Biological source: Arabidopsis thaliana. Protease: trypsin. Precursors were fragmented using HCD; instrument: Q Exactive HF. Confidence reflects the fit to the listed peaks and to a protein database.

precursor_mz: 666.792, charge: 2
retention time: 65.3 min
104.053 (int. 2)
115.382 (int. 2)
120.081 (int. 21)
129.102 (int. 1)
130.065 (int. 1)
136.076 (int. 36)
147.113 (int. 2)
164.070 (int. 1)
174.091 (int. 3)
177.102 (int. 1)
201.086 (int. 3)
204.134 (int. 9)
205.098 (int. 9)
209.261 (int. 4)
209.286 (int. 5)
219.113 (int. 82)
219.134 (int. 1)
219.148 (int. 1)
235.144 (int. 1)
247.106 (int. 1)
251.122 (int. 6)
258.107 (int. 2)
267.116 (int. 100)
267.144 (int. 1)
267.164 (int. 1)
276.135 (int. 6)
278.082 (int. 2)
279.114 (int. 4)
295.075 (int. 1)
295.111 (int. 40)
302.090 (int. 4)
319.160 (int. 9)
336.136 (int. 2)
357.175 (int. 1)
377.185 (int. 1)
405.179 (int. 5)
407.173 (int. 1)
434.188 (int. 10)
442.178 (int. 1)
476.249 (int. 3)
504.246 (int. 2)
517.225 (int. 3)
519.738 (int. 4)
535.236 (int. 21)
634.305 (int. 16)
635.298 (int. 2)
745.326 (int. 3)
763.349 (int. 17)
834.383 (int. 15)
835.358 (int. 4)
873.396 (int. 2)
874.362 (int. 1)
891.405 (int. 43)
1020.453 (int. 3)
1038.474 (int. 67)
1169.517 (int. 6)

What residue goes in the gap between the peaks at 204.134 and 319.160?
That is a gap of 115.026, so it matches aspartate (D) (residue mass 115.027).

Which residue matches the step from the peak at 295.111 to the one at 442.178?
The residue matching the gap of 147.067 is phenylalanine (F), residue mass 147.068.

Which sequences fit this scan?
YMFGAEVTDDGK (0.99)

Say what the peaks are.
- 104.053: M immonium
- 120.081: F immonium
- 129.102: y1-H2O+
- 136.076: Y immonium
- 147.113: y1+
- 177.102: internal FG-CO
- 201.086: internal AE
- 204.134: y2+
- 205.098: internal FG
- 251.122: internal MF-CO
- 258.107: internal GAE
- 267.116: a2+
- 276.135: internal FGA
- 279.114: internal MF
- 295.111: b2+
- 319.160: y3+
- 336.136: internal MFG
- 357.175: internal GAEV
- 405.179: internal FGAE
- 407.173: internal MFGA
- 434.188: y4+
- 442.178: b3+
- 517.225: y5-H2O+
- 519.738: y10++
- 535.236: y5+
- 634.305: y6+
- 763.349: y7+
- 834.383: y8+
- 873.396: y9-H2O+
- 891.405: y9+
- 1038.474: y10+
- 1169.517: y11+

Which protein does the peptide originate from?
Prolyl endopeptidase (At1g76140, F4I2A0), residues 308 to 319 (not unique: other genes encoding it, 5).